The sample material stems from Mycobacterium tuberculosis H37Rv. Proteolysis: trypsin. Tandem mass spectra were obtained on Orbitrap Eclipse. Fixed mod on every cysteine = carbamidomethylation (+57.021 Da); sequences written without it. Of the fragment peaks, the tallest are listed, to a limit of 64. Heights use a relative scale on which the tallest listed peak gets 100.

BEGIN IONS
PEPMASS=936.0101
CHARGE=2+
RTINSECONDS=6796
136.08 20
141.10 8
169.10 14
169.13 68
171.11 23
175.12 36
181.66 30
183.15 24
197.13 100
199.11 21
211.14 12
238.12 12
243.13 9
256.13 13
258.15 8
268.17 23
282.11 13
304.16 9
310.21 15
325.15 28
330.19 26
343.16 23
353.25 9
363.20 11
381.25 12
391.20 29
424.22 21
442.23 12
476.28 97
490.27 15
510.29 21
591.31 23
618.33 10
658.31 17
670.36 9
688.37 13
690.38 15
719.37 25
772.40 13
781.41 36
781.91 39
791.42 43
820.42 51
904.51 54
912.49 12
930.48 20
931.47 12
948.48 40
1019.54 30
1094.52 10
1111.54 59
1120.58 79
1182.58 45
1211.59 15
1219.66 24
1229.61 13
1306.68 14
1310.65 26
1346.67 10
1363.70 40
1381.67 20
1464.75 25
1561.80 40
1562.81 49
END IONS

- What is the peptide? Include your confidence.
  VPIPTGSVTDLTVDLSTR (confidence 0.99)

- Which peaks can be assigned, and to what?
  a_2 at 169.13 | y_1 at 175.12 | internal PI-CO at 183.15 | b_2 at 197.13 | internal PT at 199.11 | internal PI at 211.14 | internal PTG-H2O at 238.12 | internal PTG at 256.13 | b_3 at 310.21 | internal PTGS at 343.16 | y_3 at 363.20 | internal PTGSV at 442.23 | y_4 at 476.28 | y_5 at 591.31 | y_6 at 690.38 | y_15-H2O++ at 772.40 | y_15++ at 781.41 | y_15++ M+1 at 781.91 | y_7 at 791.42 | y_8 at 904.51 | y_9 at 1019.54 | y_10 at 1120.58 | y_11 at 1219.66 | y_12 at 1306.68 | y_13-NH3 at 1346.67 | y_13 at 1363.70 | y_14 at 1464.75 | y_15 at 1561.80 | y_15 M+1 at 1562.81
Likely interfering peptide: LGSYPAVLEPDSVVAQAYQTTQVSER/3 at m/z 936.81, with b_2 at 171.11 | b_3 at 258.15 | y_2 at 304.16 | y_3 at 391.20 | y_4 at 490.27 | b_7 at 688.37 | y_6 at 719.37 | y_7 at 820.42 | y_8 at 948.48 | y_9 at 1111.54 | y_10 at 1182.58 | b_12 at 1229.61 | y_12 at 1381.67